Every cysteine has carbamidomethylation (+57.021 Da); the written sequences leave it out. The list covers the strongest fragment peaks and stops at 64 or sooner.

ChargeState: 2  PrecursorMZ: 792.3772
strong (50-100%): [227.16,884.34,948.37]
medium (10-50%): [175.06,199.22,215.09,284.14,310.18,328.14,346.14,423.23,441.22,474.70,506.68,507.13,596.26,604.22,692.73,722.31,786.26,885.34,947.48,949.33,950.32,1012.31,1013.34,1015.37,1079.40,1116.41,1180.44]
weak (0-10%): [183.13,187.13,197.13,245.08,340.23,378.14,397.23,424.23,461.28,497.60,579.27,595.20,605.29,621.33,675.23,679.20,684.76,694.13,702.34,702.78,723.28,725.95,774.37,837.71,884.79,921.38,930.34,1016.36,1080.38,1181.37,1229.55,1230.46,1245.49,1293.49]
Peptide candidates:
1. LILTMPETM(ox)SM(ox)ER - 0.99
Modifications: oxidation on M9 and oxidation on M11; Calculated monoisotopic mass: 1582.7405 Da; Mass error: -0.4 ppm; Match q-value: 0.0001; Protein match: Cysteine synthase (Tery_1235, Q116I9); Protein's organism: Trichodesmium erythraeum; Measured neutral mass: 1582.740 Da; Order not fixed by the main ion series: P6-E7, T8-E12
Marked peaks:
y_1: 175.06
a_2: 199.22
b_2: 227.16
b_3: 340.23
b_4-H2O: 423.23
b_4: 441.22
y_8-H2O++: 497.60
y_8++: 506.68
y_11++: 679.20
y_6: 786.26
y_8: 1012.31
y_8 M+1: 1013.34

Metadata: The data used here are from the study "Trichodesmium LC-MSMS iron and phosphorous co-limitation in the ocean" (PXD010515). This one is from Trichodesmium erythraeum IMS101. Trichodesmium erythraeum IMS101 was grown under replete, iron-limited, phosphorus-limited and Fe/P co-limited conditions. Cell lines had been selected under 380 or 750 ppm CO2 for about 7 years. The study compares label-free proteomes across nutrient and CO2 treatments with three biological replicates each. Sample details: strain: IMS101. Protease used: trypsin. Mass spectrometer: Orbitrap Fusion. Fragment tolerance: 0.5 m/z.